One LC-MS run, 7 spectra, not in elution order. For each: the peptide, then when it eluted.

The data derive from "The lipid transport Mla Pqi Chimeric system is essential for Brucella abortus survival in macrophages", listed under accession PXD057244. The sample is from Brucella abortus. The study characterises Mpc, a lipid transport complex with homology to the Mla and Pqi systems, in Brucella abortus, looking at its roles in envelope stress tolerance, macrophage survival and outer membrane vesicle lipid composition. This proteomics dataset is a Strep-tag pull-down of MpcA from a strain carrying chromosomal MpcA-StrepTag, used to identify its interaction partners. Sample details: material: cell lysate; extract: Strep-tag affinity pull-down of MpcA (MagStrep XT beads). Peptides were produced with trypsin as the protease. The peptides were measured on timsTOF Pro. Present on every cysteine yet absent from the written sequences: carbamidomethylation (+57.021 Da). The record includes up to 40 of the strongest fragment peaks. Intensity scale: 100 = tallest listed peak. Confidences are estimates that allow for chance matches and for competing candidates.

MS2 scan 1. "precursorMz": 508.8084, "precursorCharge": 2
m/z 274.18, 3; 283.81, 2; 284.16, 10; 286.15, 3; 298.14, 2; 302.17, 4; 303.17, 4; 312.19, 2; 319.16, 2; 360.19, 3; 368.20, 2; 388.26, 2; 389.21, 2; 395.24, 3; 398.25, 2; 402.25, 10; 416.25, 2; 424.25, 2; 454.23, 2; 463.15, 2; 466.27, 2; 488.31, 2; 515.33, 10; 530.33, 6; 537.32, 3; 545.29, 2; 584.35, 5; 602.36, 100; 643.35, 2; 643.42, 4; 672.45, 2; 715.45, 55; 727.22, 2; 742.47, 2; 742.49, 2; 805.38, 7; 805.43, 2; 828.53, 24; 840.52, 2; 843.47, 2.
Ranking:
1. STLISLVQR (99%)
Ions assigned:
m/z 274.18, 3 a3; 283.81, 2 ?; 284.16, 10 b3-H2O; 286.15, 3 y2-NH3; 298.14, 2 ?; 302.17, 4 b3; 303.17, 4 y2; 312.19, 2 ?; 319.16, 2 ?; 360.19, 3 ?; 368.20, 2 ?; 388.26, 2 ?; 389.21, 2 ?; 395.24, 3 ?; 398.25, 2 ?; 402.25, 10 y3; 416.25, 2 ?; 424.25, 2 ?; 454.23, 2 ?; 463.15, 2 ?; 466.27, 2 ?; 488.31, 2 ?; 515.33, 10 y4; 530.33, 6 ?; 537.32, 3 ?; 545.29, 2 ?; 584.35, 5 y5-H2O; 602.36, 100 y5; 643.35, 2 ?; 643.42, 4 ?; 672.45, 2 ?; 715.45, 55 y6; 727.22, 2 ?; 742.47, 2 ?; 742.49, 2 ?; 805.38, 7 ?; 805.43, 2 ?; 828.53, 24 y7; 840.52, 2 ?; 843.47, 2 ?.
RT (min): 36.3

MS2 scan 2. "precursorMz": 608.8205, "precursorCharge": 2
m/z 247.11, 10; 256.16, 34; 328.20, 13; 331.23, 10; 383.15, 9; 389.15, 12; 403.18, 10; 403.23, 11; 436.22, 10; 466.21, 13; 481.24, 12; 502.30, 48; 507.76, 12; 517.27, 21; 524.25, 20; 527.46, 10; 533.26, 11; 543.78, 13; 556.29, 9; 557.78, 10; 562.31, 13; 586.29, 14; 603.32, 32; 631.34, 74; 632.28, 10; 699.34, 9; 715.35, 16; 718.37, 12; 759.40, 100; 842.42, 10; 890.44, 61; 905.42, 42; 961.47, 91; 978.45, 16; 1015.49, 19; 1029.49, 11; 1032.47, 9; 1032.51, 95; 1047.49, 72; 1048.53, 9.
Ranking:
1. AIAAMQEVIDR (99%)
Ions assigned:
m/z 247.11, 10 ?; 256.16, 34 b3; 328.20, 13 ?; 331.23, 10 ?; 383.15, 9 ?; 389.15, 12 int MQE; 403.18, 10 ?; 403.23, 11 y3; 436.22, 10 ?; 466.21, 13 ?; 481.24, 12 y8^2+; 502.30, 48 y4; 507.76, 12 y9-H2O^2+; 517.27, 21 ?; 524.25, 20 ?; 527.46, 10 ?; 533.26, 11 ?; 543.78, 13 ?; 556.29, 9 ?; 557.78, 10 ?; 562.31, 13 ?; 586.29, 14 ?; 603.32, 32 ?; 631.34, 74 y5; 632.28, 10 ?; 699.34, 9 ?; 715.35, 16 b7; 718.37, 12 ?; 759.40, 100 y6; 842.42, 10 ?; 890.44, 61 y7; 905.42, 42 ?; 961.47, 91 y8; 978.45, 16 ?; 1015.49, 19 y9-NH3; 1029.49, 11 ?; 1032.47, 9 ?; 1032.51, 95 y9; 1047.49, 72 ?; 1048.53, 9 ?.
RT (min): 33.1

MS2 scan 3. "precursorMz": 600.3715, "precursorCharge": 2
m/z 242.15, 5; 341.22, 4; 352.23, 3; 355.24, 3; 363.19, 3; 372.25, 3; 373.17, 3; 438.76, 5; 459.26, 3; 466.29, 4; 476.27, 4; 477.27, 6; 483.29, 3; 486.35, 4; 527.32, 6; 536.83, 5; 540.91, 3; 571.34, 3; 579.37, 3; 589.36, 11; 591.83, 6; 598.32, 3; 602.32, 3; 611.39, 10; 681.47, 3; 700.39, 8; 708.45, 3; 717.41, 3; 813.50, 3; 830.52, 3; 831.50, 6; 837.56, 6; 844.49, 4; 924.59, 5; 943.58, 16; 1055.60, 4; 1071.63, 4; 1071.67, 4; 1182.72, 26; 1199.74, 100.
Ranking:
1. KQLLQILSEK (99%)
Ions assigned:
m/z 242.15, 5 ?; 341.22, 4 ?; 352.23, 3 b3-H2O; 355.24, 3 ?; 363.19, 3 y3; 372.25, 3 ?; 373.17, 3 ?; 438.76, 5 ?; 459.26, 3 ?; 466.29, 4 ?; 476.27, 4 y4; 477.27, 6 ?; 483.29, 3 int QLLQ; 486.35, 4 ?; 527.32, 6 b9^2+; 536.83, 5 ?; 540.91, 3 ?; 571.34, 3 y5-H2O; 579.37, 3 ?; 589.36, 11 y5; 591.83, 6 ?; 598.32, 3 ?; 602.32, 3 ?; 611.39, 10 b5; 681.47, 3 ?; 700.39, 8 y6-NH3; 708.45, 3 ?; 717.41, 3 y6; 813.50, 3 ?; 830.52, 3 ?; 831.50, 6 ?; 837.56, 6 b7; 844.49, 4 ?; 924.59, 5 b8; 943.58, 16 y8; 1055.60, 4 ?; 1071.63, 4 y9; 1071.67, 4 ?; 1182.72, 26 ?; 1199.74, 100 precursor.
RT (min): 33.7

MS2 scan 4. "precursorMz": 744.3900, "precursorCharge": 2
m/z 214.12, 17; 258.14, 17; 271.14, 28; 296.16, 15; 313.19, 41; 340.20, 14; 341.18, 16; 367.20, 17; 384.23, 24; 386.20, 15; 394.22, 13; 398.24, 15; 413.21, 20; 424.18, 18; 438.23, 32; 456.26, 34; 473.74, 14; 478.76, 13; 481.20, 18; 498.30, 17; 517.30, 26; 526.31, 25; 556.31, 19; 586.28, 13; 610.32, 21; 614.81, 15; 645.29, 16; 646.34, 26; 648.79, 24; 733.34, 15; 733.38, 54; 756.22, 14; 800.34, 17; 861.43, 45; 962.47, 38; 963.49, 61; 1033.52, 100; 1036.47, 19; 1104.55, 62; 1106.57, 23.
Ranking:
1. AAQLAATQSEQIEK (99%)
Ions assigned:
m/z 214.12, 17 ?; 258.14, 17 y2-H2O; 271.14, 28 b3; 296.16, 15 ?; 313.19, 41 int AQL; 340.20, 14 ?; 341.18, 16 ?; 367.20, 17 b4-NH3; 384.23, 24 b4; 386.20, 15 ?; 394.22, 13 ?; 398.24, 15 ?; 413.21, 20 ?; 424.18, 18 ?; 438.23, 32 b5-NH3; 456.26, 34 ?; 473.74, 14 ?; 478.76, 13 ?; 481.20, 18 ?; 498.30, 17 a6; 517.30, 26 y4; 526.31, 25 b6; 556.31, 19 ?; 586.28, 13 ?; 610.32, 21 b7-NH3; 614.81, 15 ?; 645.29, 16 ?; 646.34, 26 y5; 648.79, 24 ?; 733.34, 15 ?; 733.38, 54 y6; 756.22, 14 ?; 800.34, 17 ?; 861.43, 45 y7; 962.47, 38 y8; 963.49, 61 ?; 1033.52, 100 y9; 1036.47, 19 ?; 1104.55, 62 y10; 1106.57, 23 ?.
RT (min): 18.4

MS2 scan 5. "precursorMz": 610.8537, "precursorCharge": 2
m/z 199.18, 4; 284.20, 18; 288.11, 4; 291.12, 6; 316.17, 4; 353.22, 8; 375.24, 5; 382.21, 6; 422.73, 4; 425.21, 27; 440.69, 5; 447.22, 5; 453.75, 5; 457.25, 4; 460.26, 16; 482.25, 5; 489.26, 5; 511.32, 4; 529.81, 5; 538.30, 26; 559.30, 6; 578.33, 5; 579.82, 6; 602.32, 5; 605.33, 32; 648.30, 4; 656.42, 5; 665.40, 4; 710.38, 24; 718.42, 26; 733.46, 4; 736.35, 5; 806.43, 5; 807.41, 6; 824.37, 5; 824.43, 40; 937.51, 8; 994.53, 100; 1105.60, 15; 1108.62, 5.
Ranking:
1. LIGINTAIYSR (99%)
Ions assigned:
m/z 199.18, 4 a2; 284.20, 18 b3; 288.11, 4 ?; 291.12, 6 ?; 316.17, 4 ?; 353.22, 8 ?; 375.24, 5 ?; 382.21, 6 ?; 422.73, 4 ?; 425.21, 27 y3; 440.69, 5 ?; 447.22, 5 ?; 453.75, 5 ?; 457.25, 4 ?; 460.26, 16 y8-H2O^2+; 482.25, 5 ?; 489.26, 5 ?; 511.32, 4 b5; 529.81, 5 ?; 538.30, 26 y4; 559.30, 6 ?; 578.33, 5 ?; 579.82, 6 ?; 602.32, 5 ?; 605.33, 32 ?; 648.30, 4 ?; 656.42, 5 ?; 665.40, 4 b7-H2O; 710.38, 24 y6; 718.42, 26 ?; 733.46, 4 ?; 736.35, 5 ?; 806.43, 5 y7-H2O; 807.41, 6 y7-NH3; 824.37, 5 ?; 824.43, 40 y7; 937.51, 8 y8; 994.53, 100 y9; 1105.60, 15 ?; 1108.62, 5 ?.
RT (min): 37.0

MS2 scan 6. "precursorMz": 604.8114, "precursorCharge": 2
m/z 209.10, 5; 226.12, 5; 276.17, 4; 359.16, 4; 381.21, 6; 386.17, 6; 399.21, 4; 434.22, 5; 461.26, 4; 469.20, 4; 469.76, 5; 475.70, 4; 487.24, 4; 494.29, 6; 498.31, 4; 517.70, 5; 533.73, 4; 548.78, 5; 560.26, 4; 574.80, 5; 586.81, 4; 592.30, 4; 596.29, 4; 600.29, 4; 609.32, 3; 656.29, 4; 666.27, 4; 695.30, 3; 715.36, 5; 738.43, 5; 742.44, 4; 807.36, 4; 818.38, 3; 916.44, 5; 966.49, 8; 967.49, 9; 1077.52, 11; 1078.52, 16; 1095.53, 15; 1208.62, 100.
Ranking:
1. IEDNKDISFK (99%)
Ions assigned:
m/z 209.10, 5 ?; 226.12, 5 ?; 276.17, 4 y2-H2O; 359.16, 4 ?; 381.21, 6 y3; 386.17, 6 ?; 399.21, 4 ?; 434.22, 5 ?; 461.26, 4 ?; 469.20, 4 ?; 469.76, 5 ?; 475.70, 4 ?; 487.24, 4 ?; 494.29, 6 y4; 498.31, 4 ?; 517.70, 5 ?; 533.73, 4 ?; 548.78, 5 ?; 560.26, 4 ?; 574.80, 5 ?; 586.81, 4 ?; 592.30, 4 y5-NH3; 596.29, 4 precursor-NH3^2+; 600.29, 4 ?; 609.32, 3 y5; 656.29, 4 ?; 666.27, 4 ?; 695.30, 3 ?; 715.36, 5 ?; 738.43, 5 ?; 742.44, 4 ?; 807.36, 4 ?; 818.38, 3 ?; 916.44, 5 ?; 966.49, 8 y8; 967.49, 9 ?; 1077.52, 11 y9-H2O; 1078.52, 16 ?; 1095.53, 15 y9; 1208.62, 100 ?.
RT (min): 18.0

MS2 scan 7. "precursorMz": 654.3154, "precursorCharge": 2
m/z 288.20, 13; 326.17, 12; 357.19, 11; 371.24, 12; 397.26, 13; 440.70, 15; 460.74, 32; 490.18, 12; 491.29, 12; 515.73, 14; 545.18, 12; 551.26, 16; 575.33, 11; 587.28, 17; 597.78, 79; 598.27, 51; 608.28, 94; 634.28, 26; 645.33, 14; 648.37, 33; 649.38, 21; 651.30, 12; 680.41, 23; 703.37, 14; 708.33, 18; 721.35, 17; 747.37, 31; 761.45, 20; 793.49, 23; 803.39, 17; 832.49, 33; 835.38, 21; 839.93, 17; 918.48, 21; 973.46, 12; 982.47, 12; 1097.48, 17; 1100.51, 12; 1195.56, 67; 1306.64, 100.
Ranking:
1. LPDFNIGTDMGK (99%)
Ions assigned:
m/z 288.20, 13 ?; 326.17, 12 b3; 357.19, 11 ?; 371.24, 12 ?; 397.26, 13 ?; 440.70, 15 ?; 460.74, 32 ?; 490.18, 12 ?; 491.29, 12 ?; 515.73, 14 ?; 545.18, 12 ?; 551.26, 16 y5; 575.33, 11 ?; 587.28, 17 b5; 597.78, 79 y11^2+; 598.27, 51 ?; 608.28, 94 y6; 634.28, 26 ?; 645.33, 14 ?; 648.37, 33 ?; 649.38, 21 ?; 651.30, 12 ?; 680.41, 23 ?; 703.37, 14 ?; 708.33, 18 ?; 721.35, 17 y7; 747.37, 31 ?; 761.45, 20 ?; 793.49, 23 ?; 803.39, 17 ?; 832.49, 33 ?; 835.38, 21 y8; 839.93, 17 ?; 918.48, 21 ?; 973.46, 12 b9; 982.47, 12 y9; 1097.48, 17 y10; 1100.51, 12 ?; 1195.56, 67 ?; 1306.64, 100 ?.
RT (min): 38.7